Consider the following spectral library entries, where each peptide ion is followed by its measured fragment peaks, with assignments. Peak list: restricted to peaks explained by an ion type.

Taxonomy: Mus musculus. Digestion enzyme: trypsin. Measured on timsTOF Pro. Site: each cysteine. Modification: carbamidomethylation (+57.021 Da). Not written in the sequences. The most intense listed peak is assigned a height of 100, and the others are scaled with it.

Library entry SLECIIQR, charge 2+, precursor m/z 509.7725
931.50 (2) = y7
913.50 (1) = y7-H2O
818.42 (100) = y6
800.41 (15) = y6-H2O
689.38 (56) = y5
672.34 (6) = y5-NH3
529.35 (25) = y4
490.20 (4) = b4
472.18 (2) = b4-H2O
416.26 (23) = y3
403.17 (4) = internal-LEC
385.16 (2) = internal-LEC-H2O
330.17 (4) = b3
303.18 (5) = y2
290.08 (2) = internal-EC
Confidence: very high, 99%